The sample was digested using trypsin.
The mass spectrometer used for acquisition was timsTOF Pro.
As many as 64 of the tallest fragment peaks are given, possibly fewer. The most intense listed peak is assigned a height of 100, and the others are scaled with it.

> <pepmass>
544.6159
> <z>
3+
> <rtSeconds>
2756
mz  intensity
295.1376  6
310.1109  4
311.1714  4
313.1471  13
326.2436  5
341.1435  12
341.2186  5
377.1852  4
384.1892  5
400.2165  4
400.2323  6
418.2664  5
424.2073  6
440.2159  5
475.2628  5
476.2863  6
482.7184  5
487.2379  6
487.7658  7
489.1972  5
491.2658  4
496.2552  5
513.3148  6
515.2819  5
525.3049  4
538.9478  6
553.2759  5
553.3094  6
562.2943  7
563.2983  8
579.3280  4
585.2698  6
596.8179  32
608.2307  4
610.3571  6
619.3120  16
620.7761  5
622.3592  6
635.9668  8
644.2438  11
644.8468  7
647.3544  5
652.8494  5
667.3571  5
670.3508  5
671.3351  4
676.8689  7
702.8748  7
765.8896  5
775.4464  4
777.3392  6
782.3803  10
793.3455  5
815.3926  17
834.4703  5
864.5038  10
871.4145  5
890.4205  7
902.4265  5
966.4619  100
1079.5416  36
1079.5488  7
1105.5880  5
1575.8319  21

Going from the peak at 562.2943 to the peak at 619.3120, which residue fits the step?
The spacing comes out at 57.0177. That corresponds to glycine (G), residue mass 57.0215.

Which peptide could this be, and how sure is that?
  GPGEVLLPSYGSGDKR (99%)

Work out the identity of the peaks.
* 326.2436 = int(VLL)
* 341.1435 = b4
* 400.2323 = y3-H2O
* 440.2159 = b5
* 475.2628 = y4
* 538.9478 = precursor-NH3^3
* 562.2943 = y5
* 596.8179 = y11^2
* 619.3120 = y6
* 782.3803 = y7
* 966.4619 = y9
* 1079.5488 = y10

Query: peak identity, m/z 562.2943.
It is y5 at m/z 562.2943: the last 5 residues (SGDKR), charge 1+.